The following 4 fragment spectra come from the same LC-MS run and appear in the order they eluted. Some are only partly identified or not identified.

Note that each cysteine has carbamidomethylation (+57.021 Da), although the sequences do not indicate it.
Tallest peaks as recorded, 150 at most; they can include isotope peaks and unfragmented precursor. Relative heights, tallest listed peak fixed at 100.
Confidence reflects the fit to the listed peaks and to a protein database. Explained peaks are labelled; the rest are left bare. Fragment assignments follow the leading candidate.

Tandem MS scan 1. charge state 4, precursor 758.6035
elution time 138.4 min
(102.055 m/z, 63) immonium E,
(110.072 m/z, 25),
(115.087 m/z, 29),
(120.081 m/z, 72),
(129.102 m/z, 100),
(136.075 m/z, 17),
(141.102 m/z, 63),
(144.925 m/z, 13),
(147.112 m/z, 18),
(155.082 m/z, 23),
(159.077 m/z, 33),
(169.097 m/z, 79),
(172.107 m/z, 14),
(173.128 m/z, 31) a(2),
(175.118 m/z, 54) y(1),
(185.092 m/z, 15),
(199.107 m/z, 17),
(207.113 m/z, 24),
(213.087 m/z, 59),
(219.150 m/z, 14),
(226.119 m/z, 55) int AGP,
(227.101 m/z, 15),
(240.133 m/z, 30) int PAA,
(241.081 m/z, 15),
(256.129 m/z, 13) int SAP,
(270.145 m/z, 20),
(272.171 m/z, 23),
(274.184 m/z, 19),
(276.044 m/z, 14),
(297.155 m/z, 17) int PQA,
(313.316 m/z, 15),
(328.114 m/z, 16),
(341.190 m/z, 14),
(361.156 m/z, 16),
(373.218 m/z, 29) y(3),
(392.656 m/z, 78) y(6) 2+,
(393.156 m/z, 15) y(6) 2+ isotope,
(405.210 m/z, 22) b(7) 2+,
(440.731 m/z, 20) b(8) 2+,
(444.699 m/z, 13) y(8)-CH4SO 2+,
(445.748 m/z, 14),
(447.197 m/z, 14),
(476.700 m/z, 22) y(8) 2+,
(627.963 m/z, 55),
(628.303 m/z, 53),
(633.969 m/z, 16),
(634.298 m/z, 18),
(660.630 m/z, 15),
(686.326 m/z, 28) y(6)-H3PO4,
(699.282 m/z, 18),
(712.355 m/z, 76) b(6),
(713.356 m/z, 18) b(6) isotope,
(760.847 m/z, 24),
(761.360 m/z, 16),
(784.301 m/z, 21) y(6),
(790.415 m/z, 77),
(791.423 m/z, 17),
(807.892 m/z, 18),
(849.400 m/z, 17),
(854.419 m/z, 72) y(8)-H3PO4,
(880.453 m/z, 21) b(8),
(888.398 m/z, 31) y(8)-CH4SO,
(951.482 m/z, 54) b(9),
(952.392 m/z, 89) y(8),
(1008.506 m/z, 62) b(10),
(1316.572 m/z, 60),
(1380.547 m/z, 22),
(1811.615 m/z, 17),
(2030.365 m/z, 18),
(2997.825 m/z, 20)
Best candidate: ISREPEPAAGPQAEESATVSAPAPM(ox)S(ph)PTR picked at isotope +1, probability 0.90
Calculated mass: 3029.3801 Da | Bonds covered: 9 of 28 | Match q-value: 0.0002

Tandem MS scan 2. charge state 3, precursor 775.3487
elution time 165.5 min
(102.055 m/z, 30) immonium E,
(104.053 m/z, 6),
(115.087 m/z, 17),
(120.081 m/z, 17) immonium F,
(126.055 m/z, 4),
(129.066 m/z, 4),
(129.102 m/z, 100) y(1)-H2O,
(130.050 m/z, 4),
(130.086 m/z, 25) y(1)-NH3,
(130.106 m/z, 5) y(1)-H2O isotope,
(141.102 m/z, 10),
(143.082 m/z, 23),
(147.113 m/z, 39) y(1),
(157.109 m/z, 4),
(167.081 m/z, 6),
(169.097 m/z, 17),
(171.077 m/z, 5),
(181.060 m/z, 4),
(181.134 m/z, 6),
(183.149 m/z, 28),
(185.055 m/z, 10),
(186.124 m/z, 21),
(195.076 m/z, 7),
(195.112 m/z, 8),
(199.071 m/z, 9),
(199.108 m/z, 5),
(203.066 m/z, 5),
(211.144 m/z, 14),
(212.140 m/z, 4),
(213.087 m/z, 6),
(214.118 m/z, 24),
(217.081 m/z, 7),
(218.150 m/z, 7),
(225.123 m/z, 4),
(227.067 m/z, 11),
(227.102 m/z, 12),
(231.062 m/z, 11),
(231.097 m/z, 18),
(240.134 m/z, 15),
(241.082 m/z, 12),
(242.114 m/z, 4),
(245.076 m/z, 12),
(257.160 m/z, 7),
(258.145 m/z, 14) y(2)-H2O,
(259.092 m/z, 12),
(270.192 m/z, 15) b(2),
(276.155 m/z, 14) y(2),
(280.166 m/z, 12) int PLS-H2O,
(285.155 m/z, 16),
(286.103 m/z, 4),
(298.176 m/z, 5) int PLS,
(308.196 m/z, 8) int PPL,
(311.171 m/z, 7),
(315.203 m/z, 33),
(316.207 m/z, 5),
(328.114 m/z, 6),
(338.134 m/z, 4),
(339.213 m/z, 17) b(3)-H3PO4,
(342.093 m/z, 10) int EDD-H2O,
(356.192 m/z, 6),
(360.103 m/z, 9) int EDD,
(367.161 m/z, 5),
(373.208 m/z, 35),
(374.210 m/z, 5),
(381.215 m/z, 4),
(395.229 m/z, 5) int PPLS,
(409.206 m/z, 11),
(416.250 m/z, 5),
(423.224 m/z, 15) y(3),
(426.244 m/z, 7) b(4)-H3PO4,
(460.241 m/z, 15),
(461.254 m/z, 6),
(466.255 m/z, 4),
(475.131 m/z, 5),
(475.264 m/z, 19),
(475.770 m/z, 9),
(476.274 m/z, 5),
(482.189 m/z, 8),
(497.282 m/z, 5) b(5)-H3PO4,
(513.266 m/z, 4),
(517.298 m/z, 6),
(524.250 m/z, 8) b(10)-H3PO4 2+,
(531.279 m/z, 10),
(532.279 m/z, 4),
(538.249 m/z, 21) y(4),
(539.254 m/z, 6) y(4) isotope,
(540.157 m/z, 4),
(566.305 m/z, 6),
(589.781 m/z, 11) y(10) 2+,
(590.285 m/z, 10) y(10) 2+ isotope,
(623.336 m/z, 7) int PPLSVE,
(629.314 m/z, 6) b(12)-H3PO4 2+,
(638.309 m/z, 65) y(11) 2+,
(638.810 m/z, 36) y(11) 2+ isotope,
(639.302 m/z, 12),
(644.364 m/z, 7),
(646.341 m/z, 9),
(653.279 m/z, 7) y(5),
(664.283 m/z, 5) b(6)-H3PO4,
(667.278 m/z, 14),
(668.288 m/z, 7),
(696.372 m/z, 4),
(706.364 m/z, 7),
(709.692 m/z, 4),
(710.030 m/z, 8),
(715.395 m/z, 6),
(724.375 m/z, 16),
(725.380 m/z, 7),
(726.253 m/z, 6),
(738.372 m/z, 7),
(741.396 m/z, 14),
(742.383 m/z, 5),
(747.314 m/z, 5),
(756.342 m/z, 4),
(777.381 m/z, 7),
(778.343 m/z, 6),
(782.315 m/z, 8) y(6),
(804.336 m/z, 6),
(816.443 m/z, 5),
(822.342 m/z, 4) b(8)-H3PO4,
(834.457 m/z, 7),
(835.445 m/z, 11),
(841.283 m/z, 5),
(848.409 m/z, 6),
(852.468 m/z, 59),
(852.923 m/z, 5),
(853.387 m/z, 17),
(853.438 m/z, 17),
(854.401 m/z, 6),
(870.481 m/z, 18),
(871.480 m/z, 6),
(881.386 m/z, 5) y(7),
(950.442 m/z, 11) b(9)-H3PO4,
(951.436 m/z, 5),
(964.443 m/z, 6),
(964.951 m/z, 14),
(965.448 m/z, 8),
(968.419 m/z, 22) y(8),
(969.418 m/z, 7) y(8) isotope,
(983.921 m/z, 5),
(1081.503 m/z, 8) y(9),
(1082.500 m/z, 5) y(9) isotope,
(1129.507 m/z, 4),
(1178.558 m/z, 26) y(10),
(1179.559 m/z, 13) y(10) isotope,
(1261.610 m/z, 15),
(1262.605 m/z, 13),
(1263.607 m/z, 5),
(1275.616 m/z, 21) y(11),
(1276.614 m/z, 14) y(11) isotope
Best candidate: RLS(ph)SAS(ph)TGKPPLSVEDDFEK picked at isotope +1, probability 0.40 or RLS(ph)SAST(ph)GKPPLSVEDDFEK picked at isotope +1, probability 0.25 or RLSS(ph)AS(ph)TGKPPLSVEDDFEK picked at isotope +1, probability 0.20 or RLSS(ph)AST(ph)GKPPLSVEDDFEK picked at isotope +1, probability 0.10
The peaks do not settle the modification site.

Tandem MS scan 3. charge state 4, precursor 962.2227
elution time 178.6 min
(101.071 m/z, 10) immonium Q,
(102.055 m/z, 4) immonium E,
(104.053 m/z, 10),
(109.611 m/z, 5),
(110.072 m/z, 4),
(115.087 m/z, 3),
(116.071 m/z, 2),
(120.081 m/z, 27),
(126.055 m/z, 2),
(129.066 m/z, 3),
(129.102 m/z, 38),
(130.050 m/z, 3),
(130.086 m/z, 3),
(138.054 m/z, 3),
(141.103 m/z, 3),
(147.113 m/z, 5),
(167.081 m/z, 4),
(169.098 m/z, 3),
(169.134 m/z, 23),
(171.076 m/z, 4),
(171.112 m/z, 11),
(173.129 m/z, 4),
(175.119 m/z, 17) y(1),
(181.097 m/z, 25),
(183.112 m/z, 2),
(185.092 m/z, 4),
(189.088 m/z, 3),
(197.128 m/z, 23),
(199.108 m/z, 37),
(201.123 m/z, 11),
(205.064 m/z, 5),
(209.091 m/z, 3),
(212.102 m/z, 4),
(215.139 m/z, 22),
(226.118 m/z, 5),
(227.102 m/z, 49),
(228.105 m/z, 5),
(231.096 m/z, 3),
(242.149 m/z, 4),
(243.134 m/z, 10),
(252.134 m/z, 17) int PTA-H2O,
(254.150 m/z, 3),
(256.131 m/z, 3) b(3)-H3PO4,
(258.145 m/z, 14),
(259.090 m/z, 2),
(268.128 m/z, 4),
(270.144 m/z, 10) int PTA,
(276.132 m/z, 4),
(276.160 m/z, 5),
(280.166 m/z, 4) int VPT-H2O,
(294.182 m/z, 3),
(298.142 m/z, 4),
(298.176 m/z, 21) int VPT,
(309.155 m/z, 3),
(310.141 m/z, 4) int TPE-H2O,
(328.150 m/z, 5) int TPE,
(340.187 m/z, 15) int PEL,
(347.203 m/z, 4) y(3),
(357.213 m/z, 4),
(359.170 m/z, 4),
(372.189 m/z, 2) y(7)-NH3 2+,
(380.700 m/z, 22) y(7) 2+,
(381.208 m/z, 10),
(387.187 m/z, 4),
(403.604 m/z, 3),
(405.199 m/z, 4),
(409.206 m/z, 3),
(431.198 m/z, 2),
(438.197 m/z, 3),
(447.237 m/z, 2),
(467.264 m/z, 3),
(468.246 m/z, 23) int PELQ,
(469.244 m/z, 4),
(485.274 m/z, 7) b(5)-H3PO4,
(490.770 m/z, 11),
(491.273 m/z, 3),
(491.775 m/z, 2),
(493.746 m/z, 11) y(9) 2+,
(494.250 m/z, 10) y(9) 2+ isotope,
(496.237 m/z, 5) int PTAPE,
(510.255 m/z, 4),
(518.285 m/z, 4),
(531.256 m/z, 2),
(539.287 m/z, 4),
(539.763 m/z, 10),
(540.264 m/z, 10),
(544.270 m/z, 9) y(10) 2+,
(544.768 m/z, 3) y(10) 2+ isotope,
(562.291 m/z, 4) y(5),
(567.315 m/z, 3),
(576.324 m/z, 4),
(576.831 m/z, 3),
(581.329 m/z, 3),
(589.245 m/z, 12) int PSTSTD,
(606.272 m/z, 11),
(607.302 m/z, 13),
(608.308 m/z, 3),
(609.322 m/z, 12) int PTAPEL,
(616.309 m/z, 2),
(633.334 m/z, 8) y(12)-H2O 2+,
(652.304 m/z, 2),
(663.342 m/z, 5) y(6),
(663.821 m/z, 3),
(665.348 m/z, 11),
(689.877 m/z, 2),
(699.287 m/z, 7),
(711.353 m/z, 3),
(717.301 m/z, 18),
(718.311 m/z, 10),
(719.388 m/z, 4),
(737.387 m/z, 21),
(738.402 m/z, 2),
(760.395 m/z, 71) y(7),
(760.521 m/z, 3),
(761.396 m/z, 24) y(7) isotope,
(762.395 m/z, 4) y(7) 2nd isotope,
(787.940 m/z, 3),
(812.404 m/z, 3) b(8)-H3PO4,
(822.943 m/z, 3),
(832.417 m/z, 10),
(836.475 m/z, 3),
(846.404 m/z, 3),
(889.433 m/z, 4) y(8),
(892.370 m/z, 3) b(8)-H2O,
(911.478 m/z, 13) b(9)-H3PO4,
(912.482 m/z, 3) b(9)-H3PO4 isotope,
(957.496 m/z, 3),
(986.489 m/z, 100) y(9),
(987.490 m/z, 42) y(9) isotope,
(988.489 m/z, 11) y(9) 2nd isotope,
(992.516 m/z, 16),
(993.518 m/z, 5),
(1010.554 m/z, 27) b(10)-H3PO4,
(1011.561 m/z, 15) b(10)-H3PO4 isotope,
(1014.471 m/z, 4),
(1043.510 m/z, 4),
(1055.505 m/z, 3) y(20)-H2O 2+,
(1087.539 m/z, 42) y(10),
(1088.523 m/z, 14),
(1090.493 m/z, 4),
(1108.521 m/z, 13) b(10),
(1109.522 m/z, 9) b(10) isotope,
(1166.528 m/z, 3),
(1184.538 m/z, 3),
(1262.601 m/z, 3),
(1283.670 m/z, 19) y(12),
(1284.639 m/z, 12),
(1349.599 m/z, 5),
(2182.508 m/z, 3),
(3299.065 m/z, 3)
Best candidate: S(ph)SVKTPETVVPTAPELQPSTSTDQPVTPEPTSQATR picked at isotope +2, probability 0.40 or SSVKT(ph)PETVVPTAPELQPSTSTDQPVTPEPTSQATR picked at isotope +2, probability 0.35 or SS(ph)VKTPETVVPTAPELQPSTSTDQPVTPEPTSQATR picked at isotope +2, probability 0.10
The peaks do not settle the modification site.

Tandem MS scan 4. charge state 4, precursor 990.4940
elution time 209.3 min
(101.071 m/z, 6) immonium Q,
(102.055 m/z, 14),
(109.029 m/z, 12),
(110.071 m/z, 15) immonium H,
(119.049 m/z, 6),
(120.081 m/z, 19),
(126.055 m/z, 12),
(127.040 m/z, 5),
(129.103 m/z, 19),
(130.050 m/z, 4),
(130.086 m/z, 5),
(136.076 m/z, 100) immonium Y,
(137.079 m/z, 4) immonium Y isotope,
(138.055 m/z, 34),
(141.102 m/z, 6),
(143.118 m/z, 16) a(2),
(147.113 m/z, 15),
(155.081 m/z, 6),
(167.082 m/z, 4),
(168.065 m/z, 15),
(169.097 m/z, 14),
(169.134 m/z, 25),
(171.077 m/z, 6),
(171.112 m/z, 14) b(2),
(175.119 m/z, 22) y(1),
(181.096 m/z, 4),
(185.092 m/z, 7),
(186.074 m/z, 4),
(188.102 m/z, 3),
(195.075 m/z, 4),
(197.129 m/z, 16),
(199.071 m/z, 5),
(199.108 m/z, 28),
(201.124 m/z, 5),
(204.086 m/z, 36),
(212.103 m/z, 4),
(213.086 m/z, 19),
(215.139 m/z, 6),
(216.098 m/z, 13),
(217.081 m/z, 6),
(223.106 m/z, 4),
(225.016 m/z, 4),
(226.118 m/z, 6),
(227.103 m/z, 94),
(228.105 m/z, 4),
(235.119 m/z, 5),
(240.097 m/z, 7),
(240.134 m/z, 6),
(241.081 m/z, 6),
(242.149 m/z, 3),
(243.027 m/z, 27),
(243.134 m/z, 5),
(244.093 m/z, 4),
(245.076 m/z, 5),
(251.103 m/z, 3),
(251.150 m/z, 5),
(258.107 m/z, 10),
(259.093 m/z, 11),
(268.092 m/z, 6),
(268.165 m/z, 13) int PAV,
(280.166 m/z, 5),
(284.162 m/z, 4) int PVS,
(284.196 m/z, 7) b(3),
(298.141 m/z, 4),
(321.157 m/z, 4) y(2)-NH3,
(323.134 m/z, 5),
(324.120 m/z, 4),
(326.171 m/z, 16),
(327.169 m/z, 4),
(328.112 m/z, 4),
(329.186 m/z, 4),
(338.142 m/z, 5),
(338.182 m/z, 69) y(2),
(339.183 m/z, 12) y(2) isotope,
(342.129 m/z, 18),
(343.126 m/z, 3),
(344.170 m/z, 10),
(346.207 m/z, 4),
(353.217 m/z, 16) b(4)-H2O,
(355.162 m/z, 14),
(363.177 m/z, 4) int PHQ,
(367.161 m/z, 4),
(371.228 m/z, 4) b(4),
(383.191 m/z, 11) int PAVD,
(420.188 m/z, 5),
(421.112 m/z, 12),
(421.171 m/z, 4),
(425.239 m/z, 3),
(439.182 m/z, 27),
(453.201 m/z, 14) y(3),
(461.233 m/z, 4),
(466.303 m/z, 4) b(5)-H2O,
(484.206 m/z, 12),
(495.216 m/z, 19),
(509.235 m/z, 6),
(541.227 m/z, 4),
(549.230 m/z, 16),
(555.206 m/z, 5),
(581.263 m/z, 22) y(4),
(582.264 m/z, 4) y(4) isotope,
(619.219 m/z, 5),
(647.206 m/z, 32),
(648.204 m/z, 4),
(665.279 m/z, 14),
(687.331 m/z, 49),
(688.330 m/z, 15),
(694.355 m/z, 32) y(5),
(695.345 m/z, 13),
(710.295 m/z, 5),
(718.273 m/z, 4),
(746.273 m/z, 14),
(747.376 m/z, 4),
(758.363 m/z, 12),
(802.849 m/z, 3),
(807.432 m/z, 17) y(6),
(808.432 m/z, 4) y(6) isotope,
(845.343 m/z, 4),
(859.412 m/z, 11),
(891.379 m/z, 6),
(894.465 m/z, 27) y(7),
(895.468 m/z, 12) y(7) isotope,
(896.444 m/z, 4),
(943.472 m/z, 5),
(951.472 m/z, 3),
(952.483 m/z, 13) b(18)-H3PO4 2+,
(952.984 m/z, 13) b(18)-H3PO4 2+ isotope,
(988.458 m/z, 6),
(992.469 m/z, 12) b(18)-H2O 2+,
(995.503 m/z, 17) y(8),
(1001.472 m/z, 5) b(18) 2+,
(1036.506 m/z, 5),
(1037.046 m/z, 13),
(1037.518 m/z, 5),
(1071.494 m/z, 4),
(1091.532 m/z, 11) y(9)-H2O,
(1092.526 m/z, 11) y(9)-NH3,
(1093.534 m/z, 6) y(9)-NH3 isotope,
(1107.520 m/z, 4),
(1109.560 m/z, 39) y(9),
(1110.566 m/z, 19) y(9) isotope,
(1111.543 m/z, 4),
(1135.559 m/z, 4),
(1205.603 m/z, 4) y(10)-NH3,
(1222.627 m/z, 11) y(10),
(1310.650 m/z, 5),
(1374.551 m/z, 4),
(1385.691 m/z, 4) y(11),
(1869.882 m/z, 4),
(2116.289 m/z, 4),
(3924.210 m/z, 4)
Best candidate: GILSLPHQAS(ph)PVSRT(ph)PSLPAVDTSYINTSLIQDYR picked at isotope +2, probability 0.50 or GILSLPHQAS(ph)PVS(ph)RTPSLPAVDTSYINTSLIQDYR picked at isotope +2, probability 0.20 or GILSLPHQAS(ph)PVSRTPS(ph)LPAVDTSYINTSLIQDYR picked at isotope +2, probability 0.10
The peaks do not settle the modification site.

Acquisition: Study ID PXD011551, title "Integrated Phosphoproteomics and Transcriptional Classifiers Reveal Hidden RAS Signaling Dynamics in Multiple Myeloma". The biological source of the sample is Homo sapiens. Sample conditions: health: multiple myeloma; strain: MM.1S; extract: phosphopeptide enrichment (Fe3+-IMAC). The digest was prepared with trypsin. Acquisition details: instrument Q Exactive Plus, fragmentation HCD.